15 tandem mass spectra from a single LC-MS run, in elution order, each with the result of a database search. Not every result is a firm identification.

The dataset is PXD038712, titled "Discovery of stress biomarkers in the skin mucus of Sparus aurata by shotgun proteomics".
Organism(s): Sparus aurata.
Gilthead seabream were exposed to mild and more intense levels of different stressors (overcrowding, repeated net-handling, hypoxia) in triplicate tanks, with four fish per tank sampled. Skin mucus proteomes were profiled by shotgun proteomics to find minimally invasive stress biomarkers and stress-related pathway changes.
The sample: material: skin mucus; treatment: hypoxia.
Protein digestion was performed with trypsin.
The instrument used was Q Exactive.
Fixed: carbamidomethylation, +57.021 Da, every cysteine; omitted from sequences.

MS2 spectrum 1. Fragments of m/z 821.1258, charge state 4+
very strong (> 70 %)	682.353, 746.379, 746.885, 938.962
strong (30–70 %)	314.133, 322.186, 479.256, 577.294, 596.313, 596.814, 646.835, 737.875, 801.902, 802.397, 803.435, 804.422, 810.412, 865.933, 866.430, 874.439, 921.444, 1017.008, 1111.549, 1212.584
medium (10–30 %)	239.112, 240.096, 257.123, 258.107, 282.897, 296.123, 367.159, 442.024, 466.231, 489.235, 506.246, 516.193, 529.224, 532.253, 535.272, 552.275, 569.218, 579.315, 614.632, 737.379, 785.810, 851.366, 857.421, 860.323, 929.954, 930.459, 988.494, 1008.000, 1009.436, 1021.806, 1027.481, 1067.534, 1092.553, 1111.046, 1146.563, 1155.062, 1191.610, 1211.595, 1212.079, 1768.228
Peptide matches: {"SDPDTAGSENSSTGVEQQQATPHPSLEAERR": "90%"}
Modified residues: none
Theoretical neutral mass: 3280.4828 Da
Error: -2.7 ppm
Protein: GRIP and coiled-coil domain-containing protein 1 (GCC1, A0A671UDI2)
Residues: 132-162
Fragment assignments: y(8)^2+ at 479.256 | y(10) at 1191.610 | y(10)^2+ at 596.313 | y(11)^2+ at 646.835 | y(12)^2+ at 682.353 | y(13)^2+ at 746.379 | y(14)^2+ at 810.412 | y(15)^2+ at 874.439 | y(16)^2+ at 938.962 | y(17)^2+ at 988.494 | y(18)^2+ at 1017.008 | y(19)^2+ at 1067.534 | y(20)^2+ at 1111.046 | b(5) at 516.193 | b(9) at 860.323 | y(13)-18^2+ at 737.379 | y(13)-17^2+ at 737.875 | y(14)-17^2+ at 801.902 | y(15)-17^2+ at 865.933 | y(16)-18^2+ at 929.954 | y(18)-18^2+ at 1008.000 | b(6)-18 at 569.218 | int. EQ-18 at 240.096 | int. QQ at 257.123 | int. EQ at 258.107 | int. PDT-18 at 296.123 | int. PDT at 314.133 | int. PDTAGS at 529.224 | y(10)^2+ isotope at 596.814 | y(13)^2+ isotope at 746.885 | y(14)-17^2+ isotope at 802.397 | y(15)-17^2+ isotope at 866.430 | y(16)-18^2+ isotope at 930.459 | y(20)^2+ isotope at 1111.549

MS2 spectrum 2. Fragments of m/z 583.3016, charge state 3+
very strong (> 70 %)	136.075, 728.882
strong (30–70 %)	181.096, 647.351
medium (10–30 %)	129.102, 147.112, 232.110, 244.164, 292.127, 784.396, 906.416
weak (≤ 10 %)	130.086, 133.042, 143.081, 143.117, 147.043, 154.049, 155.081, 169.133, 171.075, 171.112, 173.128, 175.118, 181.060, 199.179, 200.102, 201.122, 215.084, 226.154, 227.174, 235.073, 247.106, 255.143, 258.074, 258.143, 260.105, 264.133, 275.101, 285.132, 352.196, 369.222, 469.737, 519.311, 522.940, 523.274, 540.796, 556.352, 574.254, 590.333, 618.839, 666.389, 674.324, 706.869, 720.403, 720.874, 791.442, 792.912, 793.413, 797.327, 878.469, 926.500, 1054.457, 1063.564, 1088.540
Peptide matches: {"YQYGGVNSGRPVTPPR": "99%"}
Modified residues: none
Theoretical neutral mass: 1746.8802 Da
Error: +1.6 ppm
Fragment assignments: y(1) at 175.118 | y(3) at 369.222 | y(6) at 666.389 | y(10)^2+ at 540.796 | y(11)^2+ at 590.333 | y(12)^2+ at 618.839 | y(13)^2+ at 647.351 | y(14)^2+ at 728.882 | y(15)^2+ at 792.912 | b(2) at 292.127 | y(2)-17 at 255.143 | y(3)-17 at 352.196 | y(10)-17 at 1063.564 | y(15)-17^2+ at 784.396 | b(2)-17 at 275.101 | a(2) at 264.133 | int. VT-28 at 173.128 | int. VT at 201.122 | imm Y at 136.075 | y(15)^2+ isotope at 793.413

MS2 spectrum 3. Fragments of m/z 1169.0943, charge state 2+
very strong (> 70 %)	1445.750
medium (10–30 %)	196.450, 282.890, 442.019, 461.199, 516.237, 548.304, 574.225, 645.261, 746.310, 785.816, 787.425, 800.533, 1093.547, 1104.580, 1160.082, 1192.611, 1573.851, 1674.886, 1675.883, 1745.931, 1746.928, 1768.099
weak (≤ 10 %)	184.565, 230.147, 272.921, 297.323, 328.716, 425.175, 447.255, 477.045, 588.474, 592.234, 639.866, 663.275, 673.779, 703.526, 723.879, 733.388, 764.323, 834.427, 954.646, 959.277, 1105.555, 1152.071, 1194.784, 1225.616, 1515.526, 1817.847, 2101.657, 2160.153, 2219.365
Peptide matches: {"ASSGSAMATKPGVVSTATGGATGSGVK": "90%"}
Modified residues: none
Theoretical neutral mass: 2336.1642 Da
Error: +4.2 ppm
Protein: Calpastatin (cast, A0A671UB59)
Residues: 50-76
Fragment assignments: y(5) at 447.255 | y(6) at 548.304 | y(9) at 733.388 | y(10) at 834.427 | y(13) at 1093.547 | y(14) at 1192.611 | y(17) at 1445.750 | y(18) at 1573.851 | y(18)^2+ at 787.425 | y(19) at 1674.886 | y(20) at 1745.931 | b(6) at 461.199 | b(7) at 592.234 | b(8) at 663.275 | b(9) at 764.323 | b(7)-18 at 574.225 | b(8)-18 at 645.261 | b(9)-18 at 746.310 | precursor-18^2+ at 1160.082 | int. TK at 230.147 | y(19) isotope at 1675.883 | y(20) isotope at 1746.928

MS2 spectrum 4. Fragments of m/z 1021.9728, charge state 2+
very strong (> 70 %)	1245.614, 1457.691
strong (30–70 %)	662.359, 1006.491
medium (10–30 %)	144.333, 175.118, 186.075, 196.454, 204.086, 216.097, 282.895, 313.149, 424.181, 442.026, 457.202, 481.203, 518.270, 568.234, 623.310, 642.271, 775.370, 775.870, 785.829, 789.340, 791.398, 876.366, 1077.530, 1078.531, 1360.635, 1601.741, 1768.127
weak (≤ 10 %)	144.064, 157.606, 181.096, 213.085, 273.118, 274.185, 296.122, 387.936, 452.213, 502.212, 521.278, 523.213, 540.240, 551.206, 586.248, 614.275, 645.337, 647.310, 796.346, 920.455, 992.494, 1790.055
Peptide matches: {"EPSQGSPDPAASQEPYQVR": "99%"}
Modified residues: none
Theoretical neutral mass: 2041.9341 Da
Error: -1.5 ppm
Protein: Oxysterol-binding protein (OSBPL11, A0A671WXI4)
Residues: 483-501
Fragment assignments: y(1) at 175.118 | y(2) at 274.185 | y(5) at 662.359 | y(6) at 791.398 | y(8) at 1006.491 | y(9) at 1077.530 | y(11) at 1245.614 | y(11)^2+ at 623.310 | y(12) at 1360.635 | y(13) at 1457.691 | y(15) at 1601.741 | b(6) at 586.248 | y(5)-17 at 645.337 | b(3)-18 at 296.122 | b(4)-18 at 424.181 | b(5)-18 at 481.203 | b(6)-18 at 568.234 | int. PD at 213.085 | int. SQ at 216.097 | int. SQG at 273.118 | int. PSQ at 313.149 | int. PDPAA at 452.213 | int. PSQGS at 457.202 | y(9) isotope at 1078.531

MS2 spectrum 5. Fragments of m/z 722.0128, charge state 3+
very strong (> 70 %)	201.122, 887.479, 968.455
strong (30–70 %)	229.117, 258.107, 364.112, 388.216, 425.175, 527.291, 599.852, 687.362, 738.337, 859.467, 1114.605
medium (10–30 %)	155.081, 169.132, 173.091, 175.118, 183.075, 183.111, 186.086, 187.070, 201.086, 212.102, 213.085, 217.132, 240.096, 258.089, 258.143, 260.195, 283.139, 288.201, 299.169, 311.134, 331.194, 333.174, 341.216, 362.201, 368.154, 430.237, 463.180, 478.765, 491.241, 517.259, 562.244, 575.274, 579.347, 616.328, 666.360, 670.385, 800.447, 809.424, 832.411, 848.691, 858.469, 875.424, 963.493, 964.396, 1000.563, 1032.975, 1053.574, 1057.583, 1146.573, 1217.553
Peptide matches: {"VEGESSEDTRLLELDESQK": "90%"}
Modified residues: none
Theoretical neutral mass: 2163.0179 Da
Error: -0.6 ppm
Protein: DENN domain containing 4C (DENND4C, A0A671YX40)
Residues: 665-683
Fragment assignments: y(3) at 362.201 | y(4) at 491.241 | y(11)^2+ at 666.360 | y(15)^2+ at 875.424 | y(17)^2+ at 968.455 | y(18)^2+ at 1032.975 | b(2) at 229.117 | y(3)-17^2+ at 173.091 | a(2) at 201.122 | a(3) at 258.143
Another precursor seems to contribute: EAGAGGLSIAVEGPSK, 2+, precursor 721.88. Ions: b(2) at 201.086 | b(3) at 258.107 | y(3) at 331.194 | y(4) at 388.216 | y(5) at 517.259 | y(6) at 616.328 | y(7) at 687.362 | y(8) at 800.447 | y(9) at 887.479 | y(10) at 1000.563 | y(11) at 1057.583 | y(12) at 1114.605

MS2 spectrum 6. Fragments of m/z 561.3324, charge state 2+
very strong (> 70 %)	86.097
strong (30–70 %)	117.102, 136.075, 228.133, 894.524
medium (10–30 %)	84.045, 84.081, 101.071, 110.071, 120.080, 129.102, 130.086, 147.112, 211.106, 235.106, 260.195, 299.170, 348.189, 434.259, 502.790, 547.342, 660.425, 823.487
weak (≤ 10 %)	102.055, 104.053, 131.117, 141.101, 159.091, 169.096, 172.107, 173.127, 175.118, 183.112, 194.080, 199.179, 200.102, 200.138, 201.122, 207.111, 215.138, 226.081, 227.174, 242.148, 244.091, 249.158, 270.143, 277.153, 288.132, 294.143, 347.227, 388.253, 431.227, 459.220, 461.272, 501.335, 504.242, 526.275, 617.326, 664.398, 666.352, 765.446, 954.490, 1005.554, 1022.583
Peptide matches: {"VQAYIISSLK": "99%"}
Modified residues: none
Theoretical neutral mass: 1120.6492 Da
Error: +0.9 ppm
Protein: EH domain-containing protein 1 (EHD1, A0A671WGY5)
Residues: 301-310
Fragment assignments: y(1) at 147.112 | y(2) at 260.195 | y(3) at 347.227 | y(4) at 434.259 | y(5) at 547.342 | y(6) at 660.425 | y(7) at 823.487 | y(8) at 894.524 | y(9) at 1022.583 | b(2) at 228.133 | b(3) at 299.170 | y(1)-18 at 129.102 | y(1)-17 at 130.086 | y(9)-17 at 1005.554 | y(9)-18^2+ at 502.790 | b(2)-17 at 211.106 | a(2) at 200.138 | int. QA-28 at 172.107 | int. IS-28 at 173.127 | int. IS-18 at 183.112 | int. II-28 at 199.179 | int. QA at 200.102 | int. IS at 201.122 | int. AY-28 at 207.111 | int. II at 227.174 | int. AY at 235.106 | int. YI-28 at 249.158 | int. YI at 277.153 | int. AYI at 348.189 | int. AYII at 461.272 | imm Q-17 at 84.045 | imm K-17 at 84.081 | imm L/I at 86.097 | imm Q at 101.071 | imm Y at 136.075

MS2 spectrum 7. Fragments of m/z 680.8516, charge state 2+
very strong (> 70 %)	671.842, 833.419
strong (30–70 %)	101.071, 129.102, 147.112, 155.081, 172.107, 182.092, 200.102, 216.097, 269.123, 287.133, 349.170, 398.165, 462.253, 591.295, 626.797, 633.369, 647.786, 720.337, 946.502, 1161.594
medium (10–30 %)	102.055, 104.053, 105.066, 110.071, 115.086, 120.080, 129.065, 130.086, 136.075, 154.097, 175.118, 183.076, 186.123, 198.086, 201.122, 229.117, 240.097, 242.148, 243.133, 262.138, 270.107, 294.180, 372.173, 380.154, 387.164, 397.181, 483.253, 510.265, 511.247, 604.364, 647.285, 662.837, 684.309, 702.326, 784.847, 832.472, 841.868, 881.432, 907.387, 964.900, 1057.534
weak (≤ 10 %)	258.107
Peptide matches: {"QASQILEELSDK": "99%"}
Modified residues: none
Theoretical neutral mass: 1359.6882 Da
Error: +0.3 ppm
Protein: Endophilin-A (SH3GL1, A0A671WZX0)
Residues: 228-239
Fragment assignments: y(1) at 147.112 | y(2) at 262.138 | y(3) at 349.170 | y(4) at 462.253 | y(5) at 591.295 | y(6) at 720.337 | y(7) at 833.419 | y(8) at 946.502 | y(10) at 1161.594 | b(2) at 200.102 | b(3) at 287.133 | y(1)-18 at 129.102 | y(1)-17 at 130.086 | y(6)-18 at 702.326 | y(9)-17 at 1057.534 | b(2)-18 at 182.092 | b(2)-17 at 183.076 | b(3)-18 at 269.123 | b(3)-17 at 270.107 | b(4)-18 at 397.181 | b(4)-17 at 398.165 | b(5)-18 at 510.265 | b(5)-17 at 511.247 | b(8)-18 at 881.432 | a(1) at 101.071 | a(2) at 172.107 | precursor-18^2+ at 671.842 | int. SQ-18 at 198.086 | int. LS at 201.122 | int. SQ at 216.097 | int. QI at 242.148 | int. LE at 243.133 | int. LEE at 372.173 | imm E at 102.055

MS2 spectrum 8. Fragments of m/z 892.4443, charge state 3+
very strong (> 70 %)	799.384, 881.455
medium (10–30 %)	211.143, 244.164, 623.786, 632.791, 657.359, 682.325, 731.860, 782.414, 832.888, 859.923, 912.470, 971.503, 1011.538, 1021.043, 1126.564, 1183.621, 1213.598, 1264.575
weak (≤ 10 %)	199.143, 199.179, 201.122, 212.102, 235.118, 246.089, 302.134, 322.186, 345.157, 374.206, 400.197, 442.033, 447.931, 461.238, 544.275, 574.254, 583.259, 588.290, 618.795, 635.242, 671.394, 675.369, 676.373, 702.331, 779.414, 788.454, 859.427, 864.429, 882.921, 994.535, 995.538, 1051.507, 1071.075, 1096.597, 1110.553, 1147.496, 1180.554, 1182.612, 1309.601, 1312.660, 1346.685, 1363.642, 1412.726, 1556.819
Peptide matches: {"DKPHPDTGDTTVVVSDVLPNGPAMGR": "90%"}
Modified residues: none
Theoretical neutral mass: 2674.3021 Da
Error: +3.4 ppm
Protein: Tight junction protein 3 (tjp3, A0A671U5G7)
Residues: 62-87
Fragment assignments: y(6) at 588.290 | y(7) at 702.331 | y(8) at 799.384 | y(8)^2+ at 400.197 | y(9) at 912.470 | y(10) at 1011.538 | y(11) at 1126.564 | y(12) at 1213.598 | y(13) at 1312.660 | b(11)^2+ at 583.259 | b(12) at 1264.575 | b(12)^2+ at 632.791 | b(13) at 1363.642 | b(13)^2+ at 682.325 | b(14)^2+ at 731.860 | b(16)^2+ at 832.888 | b(11)-18 at 1147.496 | b(11)-18^2+ at 574.254 | b(12)-18^2+ at 623.786 | int. VV at 199.143 | int. TV at 201.122 | int. LP at 211.143 | int. PN at 212.102 | int. PH at 235.118 | int. VSD at 302.134

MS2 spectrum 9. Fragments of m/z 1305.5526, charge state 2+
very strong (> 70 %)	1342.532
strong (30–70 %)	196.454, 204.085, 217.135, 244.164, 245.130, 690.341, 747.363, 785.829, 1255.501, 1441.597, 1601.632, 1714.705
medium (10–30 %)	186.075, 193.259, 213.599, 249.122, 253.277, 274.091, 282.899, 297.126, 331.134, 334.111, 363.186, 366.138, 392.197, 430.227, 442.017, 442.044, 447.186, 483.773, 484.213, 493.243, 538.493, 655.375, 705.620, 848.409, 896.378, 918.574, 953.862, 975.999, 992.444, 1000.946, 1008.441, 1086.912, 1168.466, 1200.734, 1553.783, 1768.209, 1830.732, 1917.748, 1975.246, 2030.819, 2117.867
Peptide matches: {"MLFTSNSDICVSSCCTGPYGEPK": "99%"}
Modified residues: only the fixed ones
Theoretical neutral mass: 2609.0906 Da
Error: +0.0 ppm
Fragment assignments: y(2) at 244.164 | y(4) at 430.227 | y(6) at 690.341 | y(7) at 747.363 | y(8) at 848.409 | y(9) at 1008.441 | y(10) at 1168.466 | y(11) at 1255.501 | y(12) at 1342.532 | y(13) at 1441.597 | y(14) at 1601.632 | y(15) at 1714.705 | y(18) at 2030.819 | b(2) at 245.130 | b(3) at 392.197 | b(4) at 493.243 | b(8) at 896.378 | a(2) at 217.135 | int. FT at 249.122 | int. PYGE at 447.186

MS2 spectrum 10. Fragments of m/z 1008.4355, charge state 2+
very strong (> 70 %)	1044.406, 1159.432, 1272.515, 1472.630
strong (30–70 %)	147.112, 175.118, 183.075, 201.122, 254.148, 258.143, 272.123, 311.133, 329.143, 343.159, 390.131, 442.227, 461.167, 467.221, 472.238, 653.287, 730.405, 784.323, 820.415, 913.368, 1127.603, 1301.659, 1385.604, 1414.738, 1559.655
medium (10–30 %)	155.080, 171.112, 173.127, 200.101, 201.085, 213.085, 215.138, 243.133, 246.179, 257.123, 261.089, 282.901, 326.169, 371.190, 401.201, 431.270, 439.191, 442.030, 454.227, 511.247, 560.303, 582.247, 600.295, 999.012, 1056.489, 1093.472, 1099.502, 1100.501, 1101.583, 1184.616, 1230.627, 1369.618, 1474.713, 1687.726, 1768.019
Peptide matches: {"EAQQSSLLDMEMADYER": "99%"}
Modified residues: none
Theoretical neutral mass: 2014.8612 Da
Error: -2.4 ppm
Protein: GRIP and coiled-coil domain containing 2 (GCC2, A0A671X7U7)
Residues: 1108-1124
Fragment assignments: y(1) at 175.118 | y(3) at 467.221 | y(4) at 582.247 | y(5) at 653.287 | y(6) at 784.323 | y(7) at 913.368 | y(8) at 1044.406 | y(9) at 1159.432 | y(10) at 1272.515 | y(11) at 1385.604 | y(12) at 1472.630 | y(13) at 1559.655 | y(14) at 1687.726 | b(2) at 201.085 | b(3) at 329.143 | b(2)-18 at 183.075 | b(3)-18 at 311.133 | b(4)-18 at 439.191

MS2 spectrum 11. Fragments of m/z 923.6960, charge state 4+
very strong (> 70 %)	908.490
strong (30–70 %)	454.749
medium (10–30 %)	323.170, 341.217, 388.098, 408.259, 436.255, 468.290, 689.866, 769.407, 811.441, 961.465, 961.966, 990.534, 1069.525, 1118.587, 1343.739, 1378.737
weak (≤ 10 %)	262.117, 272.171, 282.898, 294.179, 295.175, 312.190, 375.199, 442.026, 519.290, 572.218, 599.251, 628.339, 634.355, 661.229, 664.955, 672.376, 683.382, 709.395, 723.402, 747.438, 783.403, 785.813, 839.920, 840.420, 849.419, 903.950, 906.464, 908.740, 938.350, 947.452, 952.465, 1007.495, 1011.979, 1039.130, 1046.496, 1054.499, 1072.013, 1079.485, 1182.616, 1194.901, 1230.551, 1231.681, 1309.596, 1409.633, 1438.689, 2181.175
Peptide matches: {"GSYSYVAAGSSGNDYDLMAQPITPGPAIPGASQPVPR": "60%"}
Fragment assignments: y(2) at 272.171 | y(4) at 468.290 | y(6) at 683.382 | y(8) at 811.441 | y(9) at 908.490 | y(9)^2+ at 454.749 | y(14) at 1343.739 | y(14)^2+ at 672.376 | y(29)-17^2+ at 1438.689 | int. PVP at 294.179 | int. PIT at 312.190 | int. PGPA at 323.170 | int. PGPAI at 436.255

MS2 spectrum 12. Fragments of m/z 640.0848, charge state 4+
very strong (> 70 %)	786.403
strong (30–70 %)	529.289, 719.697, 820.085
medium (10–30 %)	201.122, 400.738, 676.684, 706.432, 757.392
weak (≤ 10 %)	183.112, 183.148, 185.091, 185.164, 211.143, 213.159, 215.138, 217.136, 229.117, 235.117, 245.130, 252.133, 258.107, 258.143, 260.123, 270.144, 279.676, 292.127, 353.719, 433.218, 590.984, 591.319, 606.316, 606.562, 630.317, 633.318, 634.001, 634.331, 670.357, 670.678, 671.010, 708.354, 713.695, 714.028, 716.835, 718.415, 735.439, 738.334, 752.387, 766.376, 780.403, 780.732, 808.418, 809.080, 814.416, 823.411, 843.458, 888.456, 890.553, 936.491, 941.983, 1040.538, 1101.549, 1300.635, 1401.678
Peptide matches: {"VTSLEQEIERLSDGAELENLRR": "99%"}
Modified residues: none
Theoretical neutral mass: 2556.3144 Da
Error: -1.7 ppm
Protein: Kinectin 1 (KTN1, A0A671USX8)
Residues: 1091-1112
Fragment assignments: y(4)^2+ at 279.676 | y(6)^2+ at 400.738 | y(9)^2+ at 529.289 | y(11)^2+ at 630.317 | y(15)^3+ at 590.984 | y(16)^3+ at 634.001 | y(17)^3+ at 676.684 | y(18)^3+ at 719.697 | y(19)^3+ at 757.392 | y(20)^3+ at 786.403 | y(21)^3+ at 820.085 | b(2) at 201.122 | y(5)-17 at 670.357 | y(9)-17 at 1040.538 | y(16)-17^2+ at 941.983 | b(2)-18 at 183.112 | b(3)-18 at 270.144 | int. EQ at 258.107 | y(15)^3+ isotope at 591.319 | y(16)^3+ isotope at 634.331

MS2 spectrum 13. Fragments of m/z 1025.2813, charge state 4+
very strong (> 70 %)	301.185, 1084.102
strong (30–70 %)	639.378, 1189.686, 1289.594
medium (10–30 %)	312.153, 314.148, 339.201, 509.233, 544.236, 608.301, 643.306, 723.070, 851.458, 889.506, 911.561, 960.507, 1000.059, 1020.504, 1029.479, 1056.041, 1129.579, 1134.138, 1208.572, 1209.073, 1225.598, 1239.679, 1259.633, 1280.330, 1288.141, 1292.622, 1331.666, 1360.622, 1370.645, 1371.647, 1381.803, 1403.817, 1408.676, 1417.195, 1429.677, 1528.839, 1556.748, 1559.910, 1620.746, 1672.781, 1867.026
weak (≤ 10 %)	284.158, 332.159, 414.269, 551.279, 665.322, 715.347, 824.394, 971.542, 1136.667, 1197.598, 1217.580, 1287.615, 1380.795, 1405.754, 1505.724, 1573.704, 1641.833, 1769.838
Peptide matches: {"MLPAM(ox)DRPM(ox)TLPSFPDVPAGGPEVGVTLPLKPDPQIPGK": "45%", "M(ox)LPAMDRPM(ox)TLPSFPDVPAGGPEVGVTLPLKPDPQIPGK": "25%", "M(ox)LPAM(ox)DRPMTLPSFPDVPAGGPEVGVTLPLKPDPQIPGK": "15%"}
The peaks do not settle the modification site.
Protein: Fetuin B (LOC115591718, A0A671VS13)
Residues: 514-552
Fragment assignments (first sequence): y(3) at 301.185 | y(4) at 414.269 | y(6) at 639.378 | y(8) at 851.458 | y(11) at 1189.686 | y(13) at 1403.817 | y(15) at 1559.910 | y(19)^2+ at 971.542 | y(20)^2+ at 1000.059 | y(22)^2+ at 1084.102 | y(22)^3+ at 723.070 | y(25)^2+ at 1239.679 | b(11) at 1289.594 | b(14) at 1620.746 | y(3)-17 at 284.158 | b(11)-64 at 1225.598 | b(14)-64 at 1556.748 | int. PDV at 312.153 | int. PSF-18 at 314.148 | int. PSF at 332.159 | int. PQI at 339.201 | int. PAGGPE at 509.233 | int. PSFPD at 544.236 | int. PDPQI at 551.279 | int. PM(ox)TLPS at 643.306

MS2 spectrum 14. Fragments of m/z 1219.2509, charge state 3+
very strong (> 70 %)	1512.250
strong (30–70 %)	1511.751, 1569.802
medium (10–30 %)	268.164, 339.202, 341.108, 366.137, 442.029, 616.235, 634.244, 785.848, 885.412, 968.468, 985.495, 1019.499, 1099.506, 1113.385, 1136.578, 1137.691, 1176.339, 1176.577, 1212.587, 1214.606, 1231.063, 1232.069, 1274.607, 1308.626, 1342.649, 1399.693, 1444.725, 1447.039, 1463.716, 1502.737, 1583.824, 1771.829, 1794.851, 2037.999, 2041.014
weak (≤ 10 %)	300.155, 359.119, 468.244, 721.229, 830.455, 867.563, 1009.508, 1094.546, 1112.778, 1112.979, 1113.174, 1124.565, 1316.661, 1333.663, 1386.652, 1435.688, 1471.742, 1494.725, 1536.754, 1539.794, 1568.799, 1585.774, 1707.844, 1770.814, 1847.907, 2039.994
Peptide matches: {"GEGDQFPQLEFEQLPFSHPLFIMYSSGTTGAPK": "90%"}
Modified residues: none
Theoretical neutral mass: 3654.7341 Da
Error: -0.9 ppm
Protein: Acetoacetyl-CoA synthetase (AACS, A0A671VLG2)
Residues: 270-302
Fragment assignments: y(10) at 968.468 | y(11) at 1099.506 | y(12) at 1212.587 | y(15) at 1569.802 | y(19) at 2037.999 | y(19)^2+ at 1019.499 | y(24)^2+ at 1342.649 | y(27)^2+ at 1511.751 | b(4) at 359.119 | b(6) at 634.244 | y(27)-18^2+ at 1502.737 | b(4)-18 at 341.108 | b(6)-18 at 616.235 | int. PQL at 339.202 | int. PQLE at 468.244 | y(27)^2+ isotope at 1512.250

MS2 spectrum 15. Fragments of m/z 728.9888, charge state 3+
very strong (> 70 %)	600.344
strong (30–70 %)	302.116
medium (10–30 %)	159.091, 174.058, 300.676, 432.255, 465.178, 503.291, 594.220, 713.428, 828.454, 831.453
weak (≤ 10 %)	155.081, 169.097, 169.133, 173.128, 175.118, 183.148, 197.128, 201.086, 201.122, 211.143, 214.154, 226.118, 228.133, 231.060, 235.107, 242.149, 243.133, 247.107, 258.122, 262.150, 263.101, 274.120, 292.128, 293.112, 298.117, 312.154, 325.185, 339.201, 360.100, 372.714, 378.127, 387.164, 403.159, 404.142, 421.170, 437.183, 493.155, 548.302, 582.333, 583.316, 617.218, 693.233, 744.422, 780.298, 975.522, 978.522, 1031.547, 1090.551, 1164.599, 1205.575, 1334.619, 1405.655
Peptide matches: {"(ac)-MQYEWAEDDFDLPAGLSR": "99%"}
Modified residues: acetylation on the N-terminus
Theoretical neutral mass: 2183.9470 Da
Error: -1.1 ppm
Fragment assignments: y(1) at 175.118 | y(2) at 262.150 | y(4) at 432.255 | y(5) at 503.291 | y(6) at 600.344 | y(6)^2+ at 300.676 | y(7) at 713.428 | y(8) at 828.454 | y(9) at 975.522 | y(10) at 1090.551 | y(11) at 1205.575 | y(12) at 1334.619 | y(13) at 1405.655 | b(1) at 174.058 | b(2) at 302.116 | b(3) at 465.178 | b(4) at 594.220 | b(5) at 780.298 | y(6)-18 at 582.333 | y(6)-17 at 583.316 | a(2) at 274.120 | a(3) at 437.183 | int. PA at 169.097 | int. LS-28 at 173.128 | int. LP-28 at 183.148 | int. AE at 201.086 | int. LS at 201.122 | int. LP at 211.143 | int. PAG at 226.118 | int. DD at 231.060 | int. DF-28 at 235.107 | int. AGL at 242.149 | int. WA at 258.122 | int. DF at 263.101 | int. QY at 292.128 | int. YE at 293.112 | int. LPAG at 339.201 | int. EDD at 360.100 | int. DDF at 378.127 | int. EWA at 387.164 | int. QYE-18 at 403.159 | int. QYE at 421.170 | int. DDFD at 493.155 | imm W at 159.091